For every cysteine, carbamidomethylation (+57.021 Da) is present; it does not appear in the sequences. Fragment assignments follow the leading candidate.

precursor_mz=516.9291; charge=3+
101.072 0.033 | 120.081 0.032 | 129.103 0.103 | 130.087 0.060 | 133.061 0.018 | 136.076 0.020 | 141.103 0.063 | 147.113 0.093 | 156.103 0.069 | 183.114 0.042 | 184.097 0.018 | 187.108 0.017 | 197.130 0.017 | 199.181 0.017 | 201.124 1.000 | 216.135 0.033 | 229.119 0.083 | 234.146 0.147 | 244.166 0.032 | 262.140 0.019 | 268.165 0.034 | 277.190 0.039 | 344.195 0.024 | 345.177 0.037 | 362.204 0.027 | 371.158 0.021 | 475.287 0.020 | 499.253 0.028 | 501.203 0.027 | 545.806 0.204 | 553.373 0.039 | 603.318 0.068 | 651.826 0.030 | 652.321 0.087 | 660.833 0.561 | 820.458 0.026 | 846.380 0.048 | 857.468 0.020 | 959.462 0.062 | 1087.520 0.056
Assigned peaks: 147.11: y1, 234.15: y2, 362.20: y3, 475.29: y4, 820.46: y7, 545.81: y9²⁺, 603.32: y10²⁺, 660.83: y11²⁺, 229.12: b2, 129.10: y1-H2O, 130.09: y1-NH3, 216.14: y2-H2O, 344.20: y3-H2O, 345.18: y3-NH3, 651.83: y11-H2O²⁺, 652.32: y11-NH3²⁺, 201.12: a2, 501.20: int. N(+0.98)DNR, 101.07: imm. Q, 120.08: imm. F
Leading candidate: DIN(+0.98)DNRPTFLQSK
Probability: 99%
Modifications: deamidation on N3
Calculated mass: 1547.7580 Da
Mass error: +4.8 ppm
Share of listed intensity explained: 80%
Cleavages seen: 8 of 12
From protein: Cadherin-17 (CDH17, Q12864)
Position in protein: 118-130
Organism: Homo sapiens
Measured neutral mass: 1547.765 Da

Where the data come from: Organism: Homo sapiens. Sample details: material: colorectal tissue, microdissected cells (FFPE); clinical group: normal mucosa. Digestion of the proteins employed trypsin. Acquired with HCD fragmentation.